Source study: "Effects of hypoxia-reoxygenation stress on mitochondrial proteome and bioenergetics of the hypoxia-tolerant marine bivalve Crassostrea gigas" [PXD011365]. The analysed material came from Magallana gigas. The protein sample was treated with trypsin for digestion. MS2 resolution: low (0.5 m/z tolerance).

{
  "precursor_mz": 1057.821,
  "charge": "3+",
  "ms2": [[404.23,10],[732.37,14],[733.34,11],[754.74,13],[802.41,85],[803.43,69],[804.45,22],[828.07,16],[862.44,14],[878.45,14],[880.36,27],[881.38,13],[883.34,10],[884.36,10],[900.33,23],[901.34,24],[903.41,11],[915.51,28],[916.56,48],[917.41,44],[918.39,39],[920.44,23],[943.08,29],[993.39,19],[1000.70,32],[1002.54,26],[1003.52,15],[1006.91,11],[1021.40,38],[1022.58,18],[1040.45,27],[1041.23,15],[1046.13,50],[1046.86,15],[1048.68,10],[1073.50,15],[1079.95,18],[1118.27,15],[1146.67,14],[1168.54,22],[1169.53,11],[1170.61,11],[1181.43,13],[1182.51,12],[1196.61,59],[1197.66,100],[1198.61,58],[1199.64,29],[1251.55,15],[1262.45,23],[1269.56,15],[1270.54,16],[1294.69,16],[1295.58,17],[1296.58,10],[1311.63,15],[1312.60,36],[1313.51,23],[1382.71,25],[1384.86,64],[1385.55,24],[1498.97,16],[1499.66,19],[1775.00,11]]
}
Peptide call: VPGSSYSTTPSPTTYGATFTFTC(cam)ENLQTR
Confidence in the match: 0.90
Could also be: none found
Modified residues: carbamidomethylation on C23; Calculated mass: 3170.4503 Da; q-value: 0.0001; Order taken from the database: V1-T9, P10-T13, T14-A17, C23-L26, Q27-R29
Peak annotations: [(404.23, "y3"), (920.44, "y7"), (1021.40, "y8"), (1168.54, "y9"), (1269.56, "y10"), (1146.67, "y20^2+"), (880.36, "b9"), (1262.45, "b13"), (828.07, "b17^2+"), (878.45, "b18^2+"), (1002.54, "b20^2+"), (1384.86, "b26^2+"), (903.41, "y7-17"), (1251.55, "y10-18"), (862.44, "b9-18"), (943.08, "b19-18^2+"), (993.39, "b20-18^2+"), (1499.66, "y12-18 or b28^2+"), (881.38, "b9 M+1"), (1022.58, "y8 M+1"), (1169.53, "y9 M+1")]